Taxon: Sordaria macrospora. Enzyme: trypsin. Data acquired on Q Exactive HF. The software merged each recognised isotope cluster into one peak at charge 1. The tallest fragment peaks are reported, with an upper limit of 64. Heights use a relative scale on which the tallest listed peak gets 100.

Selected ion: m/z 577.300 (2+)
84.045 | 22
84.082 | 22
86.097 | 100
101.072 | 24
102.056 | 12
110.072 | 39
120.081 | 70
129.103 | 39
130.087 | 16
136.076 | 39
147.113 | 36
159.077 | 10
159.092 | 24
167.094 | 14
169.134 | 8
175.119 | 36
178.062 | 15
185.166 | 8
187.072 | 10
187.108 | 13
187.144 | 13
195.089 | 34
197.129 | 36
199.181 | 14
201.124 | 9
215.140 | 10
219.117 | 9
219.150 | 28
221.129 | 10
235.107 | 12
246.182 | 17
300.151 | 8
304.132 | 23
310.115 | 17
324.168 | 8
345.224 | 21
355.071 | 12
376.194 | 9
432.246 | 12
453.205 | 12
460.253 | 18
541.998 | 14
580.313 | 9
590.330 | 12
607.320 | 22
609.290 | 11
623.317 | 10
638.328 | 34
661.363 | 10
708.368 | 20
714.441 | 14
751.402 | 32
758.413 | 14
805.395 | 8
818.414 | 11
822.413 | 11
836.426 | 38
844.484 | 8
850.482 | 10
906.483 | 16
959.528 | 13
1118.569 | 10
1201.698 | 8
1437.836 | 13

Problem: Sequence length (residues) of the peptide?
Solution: A total of 10 residues.

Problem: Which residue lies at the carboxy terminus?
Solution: Lysine, K.

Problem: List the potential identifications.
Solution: GHDWIIGEVK (prob. 90%)

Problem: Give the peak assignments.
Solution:
imm L/I	86.097
y1-H2O	129.103
imm H	110.072
y1	147.113
b2	195.089
imm W	159.092
imm K-NH3	84.082
imm E-H2O	84.045
y2	246.182
b3	310.115
y1-NH3	130.087
a2	167.094
y8	959.528
y4	432.246
imm E	102.056
b5	609.290
y7	844.484

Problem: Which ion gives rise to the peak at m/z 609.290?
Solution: The m/z 609.290 peak is b5, meaning the first 5 residues (GHDWI), charge 1+.